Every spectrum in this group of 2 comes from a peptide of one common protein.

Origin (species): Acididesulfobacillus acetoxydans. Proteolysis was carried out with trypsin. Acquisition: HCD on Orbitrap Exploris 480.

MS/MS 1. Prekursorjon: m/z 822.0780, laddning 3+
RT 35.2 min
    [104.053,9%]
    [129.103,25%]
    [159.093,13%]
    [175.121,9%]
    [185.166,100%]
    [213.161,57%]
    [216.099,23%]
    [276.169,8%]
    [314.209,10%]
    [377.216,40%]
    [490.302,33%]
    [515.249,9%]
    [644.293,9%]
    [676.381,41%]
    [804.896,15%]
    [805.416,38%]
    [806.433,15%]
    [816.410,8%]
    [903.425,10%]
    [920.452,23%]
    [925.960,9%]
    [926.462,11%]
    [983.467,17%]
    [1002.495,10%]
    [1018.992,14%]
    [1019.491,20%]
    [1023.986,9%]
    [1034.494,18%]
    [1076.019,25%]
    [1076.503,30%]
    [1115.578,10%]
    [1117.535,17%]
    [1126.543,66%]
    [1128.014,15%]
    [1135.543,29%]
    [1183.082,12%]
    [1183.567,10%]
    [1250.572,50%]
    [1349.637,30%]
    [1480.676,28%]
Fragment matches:
175.12	y1
276.17	y2
377.22	y3
490.30	y4
676.38	y5
805.42	y6
920.45	y7
1034.49	y8
1135.54	y9
1250.57	y10
1349.64	y11
1480.68	y12
804.90	y13 2+
925.96	y15 2+
983.47	y16 2+
1018.99	y17 2+
1076.02	y18 2+
1126.54	y19 2+
1183.08	y20 2+
213.16	b2
314.21	b3
1115.58	b10
903.43	y7-NH3
1117.54	y9-H2O
185.17	a2
816.41	prec-NH3 3+
216.10	int TN
104.05	immonium M
159.09	immonium W
926.46	y15 2+ iso1
1019.49	y17 2+ iso1
Likeliest peptide: VLTNADLEKMVDTNDEWITTR
Confidence: 0.99

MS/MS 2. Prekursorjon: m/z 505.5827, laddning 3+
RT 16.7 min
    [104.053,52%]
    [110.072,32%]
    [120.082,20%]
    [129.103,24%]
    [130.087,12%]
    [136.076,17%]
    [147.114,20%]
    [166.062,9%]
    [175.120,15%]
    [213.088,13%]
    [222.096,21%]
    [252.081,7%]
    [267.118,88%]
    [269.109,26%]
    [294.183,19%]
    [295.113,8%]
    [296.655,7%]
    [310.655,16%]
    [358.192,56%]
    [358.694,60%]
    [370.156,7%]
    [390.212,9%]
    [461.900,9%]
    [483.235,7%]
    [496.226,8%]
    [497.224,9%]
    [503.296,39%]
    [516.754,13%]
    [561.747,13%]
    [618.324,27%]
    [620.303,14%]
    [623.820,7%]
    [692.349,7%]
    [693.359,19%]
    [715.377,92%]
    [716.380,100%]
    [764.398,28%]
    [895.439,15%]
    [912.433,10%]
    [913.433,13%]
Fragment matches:
147.11	y1
294.18	y2
693.36	y6
764.40	y7
895.44	y8
516.75	y9 2+
623.82	y11 2+
692.35	y12 2+
461.90	y12 3+
269.11	b2
370.16	b3
620.30	b5
310.66	b5 2+
497.22	b9 2+
561.75	b10 2+
129.10	y1-H2O
130.09	y1-NH3
618.32	y5-H2O
104.05	immonium M
110.07	immonium H
120.08	immonium F
Likeliest peptide: MHTIHMAGNEVFK
Confidence: 0.99

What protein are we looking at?
Beta-ketoacyl-[acyl-carrier-protein] synthase III (fabH, A0A8S0X6P8).

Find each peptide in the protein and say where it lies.
VLTNADLEKMVDTNDEWITTR (17-37), MHTIHMAGNEVFK (211-223).

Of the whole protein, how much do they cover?
10%, that is 34 of 333 residues.